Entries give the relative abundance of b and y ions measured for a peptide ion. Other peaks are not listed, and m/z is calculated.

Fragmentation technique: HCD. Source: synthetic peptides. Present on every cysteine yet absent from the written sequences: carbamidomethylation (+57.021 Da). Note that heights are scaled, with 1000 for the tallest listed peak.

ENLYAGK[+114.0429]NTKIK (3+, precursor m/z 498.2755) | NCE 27
147.113 90 y1
244.093 120 b2
260.197 60 y2
302.195 10 y5++
357.177 30 b3
388.292 20 y3
423.264 110 y6++
451.775 420 y7++
487.293 1000 y8++
489.340 30 y4
568.825 980 y9++
603.382 90 y5
625.367 440 y10++
682.388 90 y11++
845.520 30 y6
902.542 70 y7
973.579 60 y8

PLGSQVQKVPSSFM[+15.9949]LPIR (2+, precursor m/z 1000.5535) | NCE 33
175.119 97 y1
211.144 48 b2
268.166 97 b3
355.198 97 b4
385.256 81 y3
483.256 258 b5
498.340 32 y4
582.325 290 b6
710.383 194 b7
838.478 258 b8
895.485 32 y16++
937.547 371 b9
952.027 48 y17++
1063.560 1000 y9
1162.629 306 y10
1290.724 145 y11
1418.782 177 y12
1517.851 65 y13

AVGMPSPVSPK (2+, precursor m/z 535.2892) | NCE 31
147.113 20 y1
171.113 170 b2
228.134 630 b3
244.166 60 y2
331.198 70 y3
356.205 120 y7++
359.175 30 b4
421.726 10 y8++
450.236 30 y9++
527.319 170 y5
614.351 50 y6
711.404 1000 y7
842.444 30 y8
899.466 470 y9
923.466 20 b10

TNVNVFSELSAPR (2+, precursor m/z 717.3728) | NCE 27
175.119 20 y1
216.098 780 b2
272.172 200 y2
315.166 250 b3
343.209 150 y3
429.209 220 b4
430.241 160 y4
528.278 280 b5
543.325 130 y5
609.828 20 y11++
672.367 110 y6
675.346 50 b6
759.400 400 y7
906.468 1000 y8
1004.505 10 b9
1005.536 220 y9
1119.579 420 y10
1218.648 130 y11

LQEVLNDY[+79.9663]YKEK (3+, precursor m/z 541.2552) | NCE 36
147.113 280 y1
242.150 660 b2
276.155 280 y2
284.160 40 y4++
371.193 310 b3
404.250 290 y3
405.675 80 y5++
463.189 100 y6++
470.261 130 b4
520.210 260 y7++
567.314 410 y4
576.752 340 y8++
626.286 70 y9++
810.343 410 y5
925.370 740 y6
1039.413 1000 y7
1152.497 480 y8
1251.566 90 y9

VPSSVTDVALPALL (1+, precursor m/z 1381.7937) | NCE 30
371.193 320 b4
413.276 350 y4
470.261 180 b5
526.360 100 y5
571.309 90 b6
686.336 1000 b7
785.404 420 b8
856.441 780 b9
969.525 340 b10
1066.578 50 b11

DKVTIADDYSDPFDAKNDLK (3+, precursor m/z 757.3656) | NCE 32
147.113 300 y1
244.129 470 b2
260.197 690 y2
343.198 400 b3
344.703 30 y6++
375.224 50 y3
402.217 40 y7++
444.245 180 b4
489.267 150 y4
524.277 740 y9++
557.329 180 b5
581.791 70 y10++
617.362 130 y5
625.307 60 y11++
628.366 70 b6
688.399 330 y6
706.838 80 y12++
743.393 140 b7
764.352 70 y13++
803.426 390 y7
821.865 120 y14++
857.384 350 y15++
858.420 250 b8
913.926 140 y16++
950.494 260 y8
964.450 280 y17++
1013.984 120 y18++
1021.484 100 b9
1047.547 1000 y9
1108.516 50 b10
1162.574 150 y10
1223.543 290 b11
1249.606 230 y11
1412.669 50 y12
1527.696 30 y13
1642.723 60 y14
1713.760 70 y15

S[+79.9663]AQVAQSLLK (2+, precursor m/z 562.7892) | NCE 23
147.113 310 y1
260.197 110 y2
367.101 330 b3
443.771 270 y8++
460.313 150 y4
466.170 190 b4
537.207 50 b5
588.372 200 y5
659.409 1000 y6
758.477 890 y7
886.536 60 y8
978.466 250 b9

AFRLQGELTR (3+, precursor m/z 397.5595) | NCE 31
175.119 610 y1
188.111 60 b3++
219.113 50 b2
276.167 340 y2
375.214 200 b3
389.251 590 y3
486.783 750 y8++
488.298 120 b4
518.293 120 y4
560.317 1000 y9++
575.315 680 y5
616.357 150 b5
673.378 170 b6
703.373 40 y6
802.421 40 b7
816.457 60 y7

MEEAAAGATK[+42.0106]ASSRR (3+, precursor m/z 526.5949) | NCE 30
175.119 10 y1
261.090 160 b2
390.133 50 b3
459.759 20 y8++
461.170 20 b4
488.270 150 y9++
523.789 190 y10++
559.307 290 y11++
594.826 390 y12++
659.347 1000 y13++
723.868 470 y14++

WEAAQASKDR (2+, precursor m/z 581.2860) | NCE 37
175.119 310 y1
290.146 50 y2
316.129 330 b2
352.688 30 y6++
387.166 170 b3
388.206 50 y7++
418.241 40 y3
423.725 110 y8++
458.203 20 b4
488.246 70 y9++
505.273 180 y4
576.310 390 y5
704.369 290 y6
775.406 420 y7
846.443 1000 y8
975.485 370 y9

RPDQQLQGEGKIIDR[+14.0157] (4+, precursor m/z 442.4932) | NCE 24
189.135 100 y1
249.127 110 b4++
254.161 280 b2
304.162 60 y2
313.156 210 b5++
343.861 20 y9+++
358.227 160 y6++
369.188 210 b3
369.698 120 b6++
381.556 50 y10+++
417.246 150 y3
422.748 40 y7++
433.728 50 b7++
451.259 1000 y8++
497.247 310 b4
515.288 960 y9++
530.330 200 y4
571.830 600 y10++
625.305 730 b5
635.859 90 y11++
715.446 70 y6
738.389 120 b6
844.489 10 y7
901.510 60 y8

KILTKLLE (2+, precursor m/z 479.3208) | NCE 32
148.060 342 y1
242.186 211 b2
261.145 395 y2
349.252 79 b6++
355.270 211 b3
374.229 53 y3
405.794 105 b7++
456.318 1000 b4
502.324 290 y4
584.413 132 b5
603.371 369 y5
697.497 211 b6
716.455 711 y6
810.581 53 b7
829.539 237 y7